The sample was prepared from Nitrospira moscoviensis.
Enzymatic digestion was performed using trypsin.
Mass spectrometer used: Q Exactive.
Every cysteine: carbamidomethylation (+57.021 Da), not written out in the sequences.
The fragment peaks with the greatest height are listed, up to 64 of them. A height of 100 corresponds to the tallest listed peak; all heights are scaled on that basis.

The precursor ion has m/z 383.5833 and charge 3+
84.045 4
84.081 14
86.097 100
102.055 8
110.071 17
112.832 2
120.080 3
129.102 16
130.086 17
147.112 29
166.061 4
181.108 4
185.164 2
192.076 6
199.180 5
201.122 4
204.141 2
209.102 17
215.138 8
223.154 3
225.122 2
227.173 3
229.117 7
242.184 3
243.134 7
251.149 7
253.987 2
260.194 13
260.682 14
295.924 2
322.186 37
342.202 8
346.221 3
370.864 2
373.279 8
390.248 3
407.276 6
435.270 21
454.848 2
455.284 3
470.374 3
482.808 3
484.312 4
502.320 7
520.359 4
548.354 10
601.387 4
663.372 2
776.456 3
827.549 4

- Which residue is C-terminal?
  Lysine [K].

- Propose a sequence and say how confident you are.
  1. LAHLLVELIK, probability 0.99

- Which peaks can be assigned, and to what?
  86.097 [imm L/I] | 322.186 [b3] | 147.112 [y1] | 435.270 [b4] | 110.071 [imm H] | 209.102 [AH internal] | 130.086 [y1-NH3] | 129.102 [y1-H2O] | 84.081 [imm K-NH3] | 260.194 [y2] | 548.354 [b5] | 373.279 [y3] | 102.055 [imm E] | 342.202 [LVE internal] | 215.138 [EL-CO internal] | 502.320 [y4] | 243.134 [EL internal] | 251.149 [HL internal] | 229.117 [VE internal] | 407.276 [a4] | 199.180 [LL-CO internal] | 484.312 [y4-H2O] | 520.359 [a5] | 181.108 [AH-CO internal] | 201.122 [VE-CO internal] | 601.387 [y5] | 84.045 [imm E-H2O] | 827.549 [y7] | 227.173 [LL internal] | 455.284 [LLVE internal] | 242.184 [y2-H2O] | 223.154 [HL-CO internal] | 482.808 [y8++] | 776.456 [b7] | 225.122 [EL-H2O internal]

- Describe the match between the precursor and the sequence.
  Theoretical m/z = 383.5849, thus error = -4.2 ppm.

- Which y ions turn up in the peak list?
  y1, y2, y3, y4, y5, y7 and y8.

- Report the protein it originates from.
  Transcriptional regulator (NITMOv2_4136, A0A0K2GHS5), residues 160 to 169.